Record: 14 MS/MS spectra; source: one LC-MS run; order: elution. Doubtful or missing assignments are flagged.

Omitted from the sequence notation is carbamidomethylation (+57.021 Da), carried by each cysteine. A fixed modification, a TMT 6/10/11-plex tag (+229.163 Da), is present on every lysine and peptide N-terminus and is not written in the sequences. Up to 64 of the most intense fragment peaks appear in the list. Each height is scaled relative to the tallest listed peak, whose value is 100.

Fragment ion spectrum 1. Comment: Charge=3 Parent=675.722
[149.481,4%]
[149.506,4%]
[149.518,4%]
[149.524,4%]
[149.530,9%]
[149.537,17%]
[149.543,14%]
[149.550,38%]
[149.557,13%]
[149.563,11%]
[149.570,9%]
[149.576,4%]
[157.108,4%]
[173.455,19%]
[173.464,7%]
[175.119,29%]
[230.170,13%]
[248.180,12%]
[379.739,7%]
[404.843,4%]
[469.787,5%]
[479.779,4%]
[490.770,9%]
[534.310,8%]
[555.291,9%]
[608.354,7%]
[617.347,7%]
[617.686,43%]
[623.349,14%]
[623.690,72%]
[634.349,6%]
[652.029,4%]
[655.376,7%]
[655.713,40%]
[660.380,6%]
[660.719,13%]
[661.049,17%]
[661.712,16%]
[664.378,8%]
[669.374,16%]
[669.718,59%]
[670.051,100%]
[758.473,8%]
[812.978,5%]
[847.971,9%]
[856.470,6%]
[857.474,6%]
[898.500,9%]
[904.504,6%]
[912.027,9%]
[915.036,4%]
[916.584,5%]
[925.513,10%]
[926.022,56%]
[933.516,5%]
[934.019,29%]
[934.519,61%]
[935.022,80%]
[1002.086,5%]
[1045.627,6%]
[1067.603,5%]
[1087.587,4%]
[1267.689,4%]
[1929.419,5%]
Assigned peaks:
* 157.108 = y1-18
* 175.119 = y1
* 230.170 = whole tag
* 379.739 = y4^2
* 479.779 = y6^2
* 534.310 = b5^2
* 555.291 = y7^2
* 634.349 = b7^2
* 669.718 = prec-18^3
* 670.051 = prec-17^3
* 758.473 = y4
* 812.978 = b8^2
* 847.971 = y10^2
* 916.584 = b4
* 926.022 = b10^2
* 1067.603 = b5
* 1267.689 = b7
Putative peptide: TVKEEAEKPER with a sodium ion in place of a proton (+21.982 Da) (unlocalised) (90%)

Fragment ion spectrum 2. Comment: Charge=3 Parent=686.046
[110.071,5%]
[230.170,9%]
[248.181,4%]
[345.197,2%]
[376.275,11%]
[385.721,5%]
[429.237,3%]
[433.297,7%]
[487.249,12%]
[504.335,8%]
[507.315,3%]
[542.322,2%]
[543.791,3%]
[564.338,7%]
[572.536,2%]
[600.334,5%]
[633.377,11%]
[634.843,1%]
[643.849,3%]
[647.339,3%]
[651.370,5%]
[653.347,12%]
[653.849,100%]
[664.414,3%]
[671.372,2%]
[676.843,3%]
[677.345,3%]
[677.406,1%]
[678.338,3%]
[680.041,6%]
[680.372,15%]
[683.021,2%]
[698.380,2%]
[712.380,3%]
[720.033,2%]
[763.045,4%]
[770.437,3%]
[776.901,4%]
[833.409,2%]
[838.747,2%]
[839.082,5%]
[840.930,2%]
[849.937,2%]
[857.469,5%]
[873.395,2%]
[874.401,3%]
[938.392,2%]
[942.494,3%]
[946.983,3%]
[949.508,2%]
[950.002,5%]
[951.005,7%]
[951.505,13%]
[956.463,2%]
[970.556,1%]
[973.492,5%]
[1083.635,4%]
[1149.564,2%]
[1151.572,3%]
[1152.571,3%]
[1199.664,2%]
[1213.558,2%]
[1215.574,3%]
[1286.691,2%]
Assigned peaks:
* 110.071 = H immonium
* 230.170 = whole tag
* 376.275 = y1
* 385.721 = y4^2
* 429.237 = y5^2
* 487.249 = b6^2
* 504.335 = y2
* 542.322 = y7^2
* 543.791 = b7^2
* 600.334 = b8^2
* 633.377 = y3
* 634.843 = b9-18^2
* 643.849 = b9^2
* 680.041 = prec-18^3
* 680.372 = prec-17^3
* 712.380 = b10^2
* 770.437 = y4
* 776.901 = b11^2
* 840.930 = b12^2
* 857.469 = y5
* 956.463 = b6-17
* 970.556 = y6
* 973.492 = b6
* 1083.635 = y7
* 1199.664 = b8
* 1286.691 = b9
Putative peptide: TNREQDLLSHEQK (99%)
Mods: only the fixed ones
Residues the ladder does not order: T1-D6

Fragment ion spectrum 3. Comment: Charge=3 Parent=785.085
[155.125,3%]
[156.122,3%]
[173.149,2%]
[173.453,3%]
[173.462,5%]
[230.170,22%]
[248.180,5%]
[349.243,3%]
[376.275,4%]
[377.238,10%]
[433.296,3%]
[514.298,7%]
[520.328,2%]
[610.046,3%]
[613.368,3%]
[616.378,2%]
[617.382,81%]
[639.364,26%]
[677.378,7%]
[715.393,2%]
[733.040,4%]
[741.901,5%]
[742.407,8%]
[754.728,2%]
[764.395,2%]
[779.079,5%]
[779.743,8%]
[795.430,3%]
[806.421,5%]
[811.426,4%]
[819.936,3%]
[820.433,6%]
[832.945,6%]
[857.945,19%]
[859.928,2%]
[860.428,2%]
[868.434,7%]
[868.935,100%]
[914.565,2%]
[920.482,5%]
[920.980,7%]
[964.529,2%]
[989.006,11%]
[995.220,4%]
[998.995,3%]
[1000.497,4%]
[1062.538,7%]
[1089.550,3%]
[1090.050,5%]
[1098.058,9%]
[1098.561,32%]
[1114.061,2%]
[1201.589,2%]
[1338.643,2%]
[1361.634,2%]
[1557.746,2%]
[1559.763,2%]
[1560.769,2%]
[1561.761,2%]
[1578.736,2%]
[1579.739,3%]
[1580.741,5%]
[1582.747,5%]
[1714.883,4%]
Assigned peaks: no ion series assigned
Putative peptide: not identified

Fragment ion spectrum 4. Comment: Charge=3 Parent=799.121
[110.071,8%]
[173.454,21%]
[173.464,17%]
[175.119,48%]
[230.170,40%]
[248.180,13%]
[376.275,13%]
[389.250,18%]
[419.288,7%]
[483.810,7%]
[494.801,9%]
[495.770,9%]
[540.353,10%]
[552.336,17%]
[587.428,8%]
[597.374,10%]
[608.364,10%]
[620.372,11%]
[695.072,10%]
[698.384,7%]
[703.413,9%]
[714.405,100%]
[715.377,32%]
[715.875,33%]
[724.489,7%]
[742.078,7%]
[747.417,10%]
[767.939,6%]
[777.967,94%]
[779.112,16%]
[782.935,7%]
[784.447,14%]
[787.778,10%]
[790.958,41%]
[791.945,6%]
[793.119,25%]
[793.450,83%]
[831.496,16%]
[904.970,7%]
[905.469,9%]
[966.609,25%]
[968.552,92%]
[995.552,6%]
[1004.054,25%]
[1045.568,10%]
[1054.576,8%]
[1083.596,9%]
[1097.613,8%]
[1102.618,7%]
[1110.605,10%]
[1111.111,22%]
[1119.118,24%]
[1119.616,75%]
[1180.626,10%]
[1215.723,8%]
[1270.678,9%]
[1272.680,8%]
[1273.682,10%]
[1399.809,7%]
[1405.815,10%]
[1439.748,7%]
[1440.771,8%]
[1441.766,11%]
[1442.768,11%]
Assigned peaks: no ion series assigned
Putative peptide: unknown

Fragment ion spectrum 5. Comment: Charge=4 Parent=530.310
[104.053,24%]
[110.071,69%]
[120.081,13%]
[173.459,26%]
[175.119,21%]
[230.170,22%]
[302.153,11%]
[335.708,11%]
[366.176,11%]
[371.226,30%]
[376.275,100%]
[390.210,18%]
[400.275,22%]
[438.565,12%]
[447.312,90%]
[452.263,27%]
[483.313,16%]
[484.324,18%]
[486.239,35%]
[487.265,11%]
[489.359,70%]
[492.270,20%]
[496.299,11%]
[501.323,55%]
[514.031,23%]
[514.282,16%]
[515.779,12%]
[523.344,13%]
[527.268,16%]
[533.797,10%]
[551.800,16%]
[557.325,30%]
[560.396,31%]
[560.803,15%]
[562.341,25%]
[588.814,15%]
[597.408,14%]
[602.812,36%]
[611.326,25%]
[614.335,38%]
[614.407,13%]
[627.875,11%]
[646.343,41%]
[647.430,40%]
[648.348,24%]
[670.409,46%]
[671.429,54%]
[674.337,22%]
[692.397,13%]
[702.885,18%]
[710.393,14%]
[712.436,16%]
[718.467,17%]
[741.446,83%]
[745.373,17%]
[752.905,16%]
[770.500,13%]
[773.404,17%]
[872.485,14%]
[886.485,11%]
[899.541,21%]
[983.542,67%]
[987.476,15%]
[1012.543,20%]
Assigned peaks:
* 110.071 = H immonium
* 120.081 = F immonium
* 175.119 = y1
* 230.170 = whole tag
* 366.176 = int EVH
* 371.226 = int TLGV
* 390.210 = y3
* 400.275 = b2
* 483.313 = b3-18
* 492.270 = y8^2
* 501.323 = b3
* 527.268 = y4
* 551.800 = y9-18^2
* 560.803 = y9^2
* 614.407 = b4
* 671.429 = b5
* 674.337 = y5
* 752.905 = y13^2
* 770.500 = b6
* 773.404 = y6
* 886.485 = y7
* 899.541 = b7
* 983.542 = y8
Putative peptide: VATLGVEVHPLVFHTNR (90%)
Mods: only the fixed ones
Residues the ladder does not order: V1-A2, T15-N16

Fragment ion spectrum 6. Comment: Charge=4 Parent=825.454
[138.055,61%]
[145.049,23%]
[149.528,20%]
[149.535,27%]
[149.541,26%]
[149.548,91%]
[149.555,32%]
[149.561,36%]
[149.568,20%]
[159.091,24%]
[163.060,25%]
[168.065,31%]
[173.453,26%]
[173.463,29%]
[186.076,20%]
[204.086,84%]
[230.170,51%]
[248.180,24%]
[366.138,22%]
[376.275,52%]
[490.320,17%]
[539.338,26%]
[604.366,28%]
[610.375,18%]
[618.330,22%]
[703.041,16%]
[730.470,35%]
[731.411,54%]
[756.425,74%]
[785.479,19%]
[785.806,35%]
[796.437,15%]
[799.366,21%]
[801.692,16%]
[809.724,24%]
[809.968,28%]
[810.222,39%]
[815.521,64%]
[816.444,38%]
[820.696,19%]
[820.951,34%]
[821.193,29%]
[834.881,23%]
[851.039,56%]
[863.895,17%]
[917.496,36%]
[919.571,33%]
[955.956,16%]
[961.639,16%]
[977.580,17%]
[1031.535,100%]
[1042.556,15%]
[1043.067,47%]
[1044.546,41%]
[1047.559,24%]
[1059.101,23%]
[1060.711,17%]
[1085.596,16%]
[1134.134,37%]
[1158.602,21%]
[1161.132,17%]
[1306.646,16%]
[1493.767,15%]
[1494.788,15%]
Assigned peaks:
* 159.091 = W immonium
* 230.170 = whole tag
* 376.275 = y1
* 618.330 = b4
* 730.470 = y9^2
* 731.411 = b5
* 756.425 = y17^3
* 799.366 = b12^2
* 815.521 = y11^2
* 820.696 = prec-18^4
* 820.951 = prec-17^4
* 834.881 = b13^2
* 851.039 = y12^2
* 917.496 = b6
* 919.571 = y13^2
* 961.639 = y4
* 1031.535 = b7
* 1060.711 = y5
* 1085.596 = y16^2
* 1134.134 = y17^2
Putative peptide: GETTLWNPGCDHAGIATQVVVEKK isolated at M+1 (99%)
Mods: only the fixed ones
Residues the ladder does not order: G1-T4, G9-D11, G14-I15, A16-V19, V21-K23

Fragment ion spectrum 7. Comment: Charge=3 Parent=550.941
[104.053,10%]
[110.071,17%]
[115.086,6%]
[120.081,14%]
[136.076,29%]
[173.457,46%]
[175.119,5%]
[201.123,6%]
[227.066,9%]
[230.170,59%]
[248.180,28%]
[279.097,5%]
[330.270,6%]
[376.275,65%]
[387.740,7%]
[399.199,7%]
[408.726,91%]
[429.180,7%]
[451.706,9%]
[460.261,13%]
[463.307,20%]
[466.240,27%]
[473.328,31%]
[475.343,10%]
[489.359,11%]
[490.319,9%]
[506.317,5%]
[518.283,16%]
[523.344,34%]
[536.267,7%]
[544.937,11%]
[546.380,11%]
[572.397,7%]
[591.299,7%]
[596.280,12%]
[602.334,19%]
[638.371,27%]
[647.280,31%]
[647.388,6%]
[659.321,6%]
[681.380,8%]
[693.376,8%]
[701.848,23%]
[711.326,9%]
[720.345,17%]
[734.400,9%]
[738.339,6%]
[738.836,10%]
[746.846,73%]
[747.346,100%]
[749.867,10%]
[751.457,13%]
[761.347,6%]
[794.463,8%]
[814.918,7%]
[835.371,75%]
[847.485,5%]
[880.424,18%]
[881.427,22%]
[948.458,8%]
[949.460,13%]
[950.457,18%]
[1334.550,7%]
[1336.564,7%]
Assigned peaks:
* 104.053 = M immonium
* 230.170 = whole tag
* 376.275 = y1
* 460.261 = b2
* 463.307 = y2
* 466.240 = y6^2
* 544.937 = prec-18^3
* 591.299 = b3
* 596.280 = y8^2
* 681.380 = y4
* 720.345 = b4
* 794.463 = y5
Putative peptide: TEMEDLMSSK with a sodium ion in place of a proton (+21.982 Da); the site is not settled (90%)

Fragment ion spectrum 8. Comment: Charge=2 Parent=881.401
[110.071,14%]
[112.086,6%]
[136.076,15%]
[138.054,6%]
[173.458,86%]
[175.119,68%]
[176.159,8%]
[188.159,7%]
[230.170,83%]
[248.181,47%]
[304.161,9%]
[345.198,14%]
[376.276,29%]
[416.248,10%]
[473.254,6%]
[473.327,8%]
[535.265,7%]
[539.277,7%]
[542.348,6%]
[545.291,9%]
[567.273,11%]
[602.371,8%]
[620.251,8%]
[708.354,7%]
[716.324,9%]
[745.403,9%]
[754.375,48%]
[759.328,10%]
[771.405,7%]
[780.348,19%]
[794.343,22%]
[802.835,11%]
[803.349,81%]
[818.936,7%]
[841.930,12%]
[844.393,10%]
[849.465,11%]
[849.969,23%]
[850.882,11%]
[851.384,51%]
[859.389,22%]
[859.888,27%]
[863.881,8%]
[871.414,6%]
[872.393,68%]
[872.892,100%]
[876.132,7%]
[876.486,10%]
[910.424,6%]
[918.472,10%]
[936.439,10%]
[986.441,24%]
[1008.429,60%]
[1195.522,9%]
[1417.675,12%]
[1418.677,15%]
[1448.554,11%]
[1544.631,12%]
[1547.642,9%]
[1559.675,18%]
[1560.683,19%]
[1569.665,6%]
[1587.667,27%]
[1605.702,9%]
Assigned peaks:
* 112.086 = R-17 immonium
* 136.076 = Y immonium
* 175.119 = y1
* 230.170 = whole tag
* 304.161 = y2
* 416.248 = b1
* 539.277 = a2
* 567.273 = b2
* 754.375 = y6
* 851.384 = y7-18
* 872.393 = prec-18^2
* 872.892 = prec-17^2
* 1008.429 = b5
* 1195.522 = y9
* 1559.675 = a10
* 1560.683 = a10 M+1
* 1569.665 = b10-18
* 1587.667 = b10
Putative peptide: WEYYDSVYTER with a sodium ion in place of a proton (+21.982 Da) (unlocalised) (90%)

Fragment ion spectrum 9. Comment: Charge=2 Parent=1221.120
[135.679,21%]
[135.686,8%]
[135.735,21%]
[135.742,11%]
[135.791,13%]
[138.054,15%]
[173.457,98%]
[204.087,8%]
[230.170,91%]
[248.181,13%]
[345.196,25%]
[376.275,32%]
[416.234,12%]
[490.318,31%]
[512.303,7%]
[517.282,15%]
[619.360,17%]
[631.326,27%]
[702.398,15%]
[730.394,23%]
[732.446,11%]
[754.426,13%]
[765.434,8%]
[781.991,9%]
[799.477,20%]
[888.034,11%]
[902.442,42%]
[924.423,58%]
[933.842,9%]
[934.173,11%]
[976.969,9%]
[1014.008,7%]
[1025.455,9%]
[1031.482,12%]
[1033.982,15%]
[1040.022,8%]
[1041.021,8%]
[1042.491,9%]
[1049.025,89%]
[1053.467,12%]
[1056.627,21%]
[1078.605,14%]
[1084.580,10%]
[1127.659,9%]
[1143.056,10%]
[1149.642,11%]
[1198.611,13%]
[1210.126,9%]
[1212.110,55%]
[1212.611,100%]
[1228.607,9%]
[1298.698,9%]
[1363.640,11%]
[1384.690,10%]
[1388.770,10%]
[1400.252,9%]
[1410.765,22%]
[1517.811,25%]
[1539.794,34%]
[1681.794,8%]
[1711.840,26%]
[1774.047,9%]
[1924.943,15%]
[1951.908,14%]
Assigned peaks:
* 230.170 = whole tag
* 345.196 = b1
* 376.275 = y1
* 416.234 = b2
* 490.318 = y2
* 517.282 = b3
* 619.360 = y3
* 631.326 = b4
* 702.398 = a5
* 730.394 = b5
* 732.446 = y4
* 924.423 = b7
* 1040.022 = y18-18^2
* 1049.025 = y18^2
* 1053.467 = b8
* 1056.627 = y7
* 1127.659 = y8
* 1212.110 = prec-18^2
* 1212.611 = prec-17^2
* 1388.770 = y11
* 1517.811 = y12
* 1711.840 = y14
* 1924.943 = y16
* 1951.908 = b17
Putative peptide: DATNVGDEGGFAPNILENK and a sodium ion in place of a proton (+21.982 Da), position not fixed by the fragments (90%)

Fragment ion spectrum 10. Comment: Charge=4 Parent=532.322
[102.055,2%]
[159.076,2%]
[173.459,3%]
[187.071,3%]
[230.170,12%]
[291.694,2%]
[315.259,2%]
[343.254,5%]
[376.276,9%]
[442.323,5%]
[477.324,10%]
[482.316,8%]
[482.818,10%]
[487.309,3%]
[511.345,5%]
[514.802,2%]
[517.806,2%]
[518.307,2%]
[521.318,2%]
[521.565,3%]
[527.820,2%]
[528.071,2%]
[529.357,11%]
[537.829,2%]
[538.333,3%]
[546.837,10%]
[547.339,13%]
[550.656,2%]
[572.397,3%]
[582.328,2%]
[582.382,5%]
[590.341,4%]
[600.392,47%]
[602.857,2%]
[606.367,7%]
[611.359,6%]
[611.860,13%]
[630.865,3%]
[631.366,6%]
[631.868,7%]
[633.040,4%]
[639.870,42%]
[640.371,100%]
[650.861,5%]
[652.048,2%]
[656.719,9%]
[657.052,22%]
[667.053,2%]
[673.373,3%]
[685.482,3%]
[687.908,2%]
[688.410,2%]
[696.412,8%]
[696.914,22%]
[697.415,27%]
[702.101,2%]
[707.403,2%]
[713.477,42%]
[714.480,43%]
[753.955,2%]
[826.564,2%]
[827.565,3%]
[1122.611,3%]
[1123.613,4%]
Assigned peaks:
* 102.055 = E immonium
* 230.170 = whole tag
* 315.259 = a1
* 343.254 = b1
* 376.276 = y1
* 442.323 = b2
* 477.324 = y2
* 482.316 = y4^2
* 511.345 = b3-18
* 527.820 = prec-18^4
* 528.071 = prec-17^4
* 529.357 = b3
* 537.829 = y5-18^2
* 546.837 = y5^2
* 572.397 = a4
* 582.382 = b4-18
* 600.392 = b4
* 606.367 = y3
* 650.861 = y7^2
* 685.482 = a5
* 707.403 = y8^2
* 713.477 = b5
* 826.564 = b6
Putative peptide: LVSALIGEEKETK and a sodium ion in place of a proton (+21.982 Da), position not fixed by the fragments (90%)

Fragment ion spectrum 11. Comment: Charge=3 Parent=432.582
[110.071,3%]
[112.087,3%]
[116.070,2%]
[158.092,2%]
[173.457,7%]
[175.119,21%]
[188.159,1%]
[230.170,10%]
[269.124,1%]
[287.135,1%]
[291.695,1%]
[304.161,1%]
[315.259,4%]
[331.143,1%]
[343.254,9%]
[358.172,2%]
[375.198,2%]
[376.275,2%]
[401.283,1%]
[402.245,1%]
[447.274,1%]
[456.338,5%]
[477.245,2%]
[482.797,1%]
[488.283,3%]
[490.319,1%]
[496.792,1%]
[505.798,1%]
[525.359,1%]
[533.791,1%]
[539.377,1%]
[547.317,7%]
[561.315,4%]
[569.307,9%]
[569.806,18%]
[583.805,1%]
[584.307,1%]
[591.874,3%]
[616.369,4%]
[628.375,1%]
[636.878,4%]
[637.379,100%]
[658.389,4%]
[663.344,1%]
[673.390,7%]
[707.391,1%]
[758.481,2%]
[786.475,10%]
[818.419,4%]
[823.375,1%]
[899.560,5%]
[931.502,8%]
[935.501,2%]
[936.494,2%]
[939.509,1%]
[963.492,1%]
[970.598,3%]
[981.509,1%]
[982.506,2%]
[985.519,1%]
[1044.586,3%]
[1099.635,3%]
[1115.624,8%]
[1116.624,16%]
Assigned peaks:
* 112.087 = R-17 immonium
* 158.092 = y1-17
* 175.119 = y1
* 230.170 = whole tag
* 315.259 = a1
* 331.143 = int LCG
* 343.254 = b1
* 456.338 = b2
* 477.245 = y8^2
* 616.369 = b3
* 663.344 = y6-17
* 673.390 = b4
* 758.481 = a5
* 786.475 = b5
* 823.375 = y7-17
* 899.560 = b6
* 970.598 = b7
Putative peptide: LLCGLLAER plus a sodium ion in place of a proton (+21.982 Da), site not determined (90%)

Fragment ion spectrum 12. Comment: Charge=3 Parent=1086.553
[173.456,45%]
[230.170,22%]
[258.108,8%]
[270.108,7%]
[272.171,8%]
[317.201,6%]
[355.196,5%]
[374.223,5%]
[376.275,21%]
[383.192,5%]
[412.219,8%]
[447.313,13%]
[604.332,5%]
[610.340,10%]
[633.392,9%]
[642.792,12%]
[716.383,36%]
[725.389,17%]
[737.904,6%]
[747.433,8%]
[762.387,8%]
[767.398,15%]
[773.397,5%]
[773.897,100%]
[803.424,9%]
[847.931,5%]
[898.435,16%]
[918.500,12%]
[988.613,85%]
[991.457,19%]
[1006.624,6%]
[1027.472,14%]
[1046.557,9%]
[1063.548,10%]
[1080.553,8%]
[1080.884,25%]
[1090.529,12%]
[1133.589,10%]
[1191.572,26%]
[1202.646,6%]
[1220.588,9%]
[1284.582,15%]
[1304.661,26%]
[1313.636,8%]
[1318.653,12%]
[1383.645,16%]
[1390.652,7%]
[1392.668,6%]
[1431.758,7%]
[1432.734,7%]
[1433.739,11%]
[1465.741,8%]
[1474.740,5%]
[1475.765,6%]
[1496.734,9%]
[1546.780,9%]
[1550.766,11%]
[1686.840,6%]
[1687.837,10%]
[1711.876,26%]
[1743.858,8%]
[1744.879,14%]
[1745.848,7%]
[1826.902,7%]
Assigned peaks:
* 230.170 = whole tag
* 317.201 = b1
* 374.223 = b2
* 376.275 = y1
* 447.313 = y2
* 610.340 = b9^2
* 633.392 = y3
* 716.383 = b11^2
* 747.433 = y4
* 773.897 = b12^2
* 803.424 = b6
* 847.931 = y14-17^2
* 918.500 = y6
* 1046.557 = y8
* 1080.553 = prec-18^3
* 1080.884 = prec-17^3
* 1133.589 = y9
* 1202.646 = b9-17
* 1431.758 = b11
* 1465.741 = y12
* 1546.780 = b12
* 1711.876 = y14
* 1826.902 = y15
Putative peptide: SGPFGQIFRPDN[Deamidated]FVFGQSGAGNNWAK (99%)
Mods: deamidation on N12
Residues the ladder does not order: P3-Q6, I7-R9, P10-D11, F13-V14, F15-Q17, G19-A20, G21-N22

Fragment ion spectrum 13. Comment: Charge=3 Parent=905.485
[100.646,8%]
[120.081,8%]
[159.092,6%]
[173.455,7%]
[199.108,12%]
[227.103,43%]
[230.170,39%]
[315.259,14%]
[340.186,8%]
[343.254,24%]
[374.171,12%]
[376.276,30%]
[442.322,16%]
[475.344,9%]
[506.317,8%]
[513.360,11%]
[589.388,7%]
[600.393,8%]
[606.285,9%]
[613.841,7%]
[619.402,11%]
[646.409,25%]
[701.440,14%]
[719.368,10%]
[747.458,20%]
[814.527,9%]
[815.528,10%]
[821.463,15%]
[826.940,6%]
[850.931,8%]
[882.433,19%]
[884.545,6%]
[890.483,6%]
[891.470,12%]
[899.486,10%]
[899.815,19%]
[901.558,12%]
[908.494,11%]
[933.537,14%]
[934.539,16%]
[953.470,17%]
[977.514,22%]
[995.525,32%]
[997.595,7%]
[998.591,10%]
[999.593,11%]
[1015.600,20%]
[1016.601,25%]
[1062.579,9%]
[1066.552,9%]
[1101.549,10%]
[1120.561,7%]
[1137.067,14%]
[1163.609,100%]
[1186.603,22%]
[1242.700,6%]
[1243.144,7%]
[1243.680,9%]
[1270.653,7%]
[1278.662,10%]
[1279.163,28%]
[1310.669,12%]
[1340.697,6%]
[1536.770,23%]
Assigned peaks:
* 120.081 = F immonium
* 159.092 = W immonium
* 230.170 = whole tag
* 315.259 = a1
* 340.186 = int PEL
* 343.254 = b1
* 376.276 = y1
* 442.322 = b2
* 475.344 = y2
* 513.360 = b3
* 589.388 = y3
* 600.393 = b4
* 646.409 = y4
* 701.440 = b5
* 747.458 = y5
* 814.527 = b6
* 899.486 = prec-18^3
* 899.815 = prec-17^3
* 901.558 = b7
* 933.537 = y6
* 934.539 = y6 M+1
* 997.595 = b8-18
* 1015.600 = b8
* 1016.601 = b8 M+1
* 1062.579 = y7
* 1101.549 = y17^2
* 1137.067 = y18^2
* 1186.603 = y19^2
Putative peptide: IVASTLSNPELFEEWTGNVK with a sodium ion in place of a proton (+21.982 Da) (unlocalised) (90%)

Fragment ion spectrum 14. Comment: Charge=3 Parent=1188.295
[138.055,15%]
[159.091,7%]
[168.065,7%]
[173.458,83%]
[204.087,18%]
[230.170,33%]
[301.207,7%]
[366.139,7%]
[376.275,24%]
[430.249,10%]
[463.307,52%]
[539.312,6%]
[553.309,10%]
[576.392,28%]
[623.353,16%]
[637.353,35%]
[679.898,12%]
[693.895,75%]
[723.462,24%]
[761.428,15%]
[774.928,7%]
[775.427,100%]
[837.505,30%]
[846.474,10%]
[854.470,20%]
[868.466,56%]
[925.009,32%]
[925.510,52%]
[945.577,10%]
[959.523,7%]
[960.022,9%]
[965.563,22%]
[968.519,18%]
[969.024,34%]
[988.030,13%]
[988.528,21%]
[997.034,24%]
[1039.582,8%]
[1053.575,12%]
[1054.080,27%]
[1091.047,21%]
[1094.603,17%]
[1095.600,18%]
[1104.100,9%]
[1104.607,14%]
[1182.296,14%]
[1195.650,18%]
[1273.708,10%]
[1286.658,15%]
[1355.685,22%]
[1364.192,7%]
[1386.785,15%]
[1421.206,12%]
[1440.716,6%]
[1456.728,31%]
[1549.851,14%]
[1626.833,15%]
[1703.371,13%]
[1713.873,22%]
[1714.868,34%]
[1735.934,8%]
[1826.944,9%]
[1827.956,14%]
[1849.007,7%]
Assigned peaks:
* 159.091 = W immonium
* 230.170 = whole tag
* 301.207 = b1
* 376.275 = y1
* 430.249 = b2
* 463.307 = y2
* 553.309 = b6^2
* 576.392 = y3
* 637.353 = b8^2
* 693.895 = b9^2
* 723.462 = y4
* 775.427 = b10^2
* 837.505 = y5
* 868.466 = b11^2
* 925.009 = b12^2
* 925.510 = b12^2 M+1
* 945.577 = b5
* 959.523 = b13-18^2
* 960.022 = b13-18^2 M+1
* 965.563 = y6
* 968.519 = b13^2
* 969.024 = b13^2 M+1
* 988.030 = b14-18^2
* 988.528 = b14-17^2
* 997.034 = b14^2
* 1053.575 = b15^2
* 1054.080 = b15^2 M+1
* 1094.603 = y7
* 1095.600 = y7 M+1
* 1104.100 = b16^2
* 1104.607 = b16^2 M+1
* 1182.296 = prec-17^3
* 1195.650 = y8
* 1273.708 = b8
* 1355.685 = y9
* 1386.785 = b9
* 1456.728 = y10
* 1549.851 = b10
* 1626.833 = y12
* 1713.873 = y13
* 1714.868 = y13 M+1
* 1735.934 = b11
* 1826.944 = y14
* 1827.956 = y14 M+1
* 1849.007 = b12
Putative peptide: AETGKCPALYWLSGLTCTEQNFISK isolated at M+1 (99%)
Mods: only the fixed ones
Residues the ladder does not order: T3-K5, P7-A8

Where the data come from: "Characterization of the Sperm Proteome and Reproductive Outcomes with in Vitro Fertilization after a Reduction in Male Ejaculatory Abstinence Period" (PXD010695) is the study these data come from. The sample was obtained from Homo sapiens. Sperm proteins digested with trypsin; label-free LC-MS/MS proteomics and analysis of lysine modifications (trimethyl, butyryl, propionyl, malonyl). Conditions of this sample: material: sperm from semen; clinical group: normal. Protein cleavage by trypsin. Acquired on Orbitrap Fusion with HCD.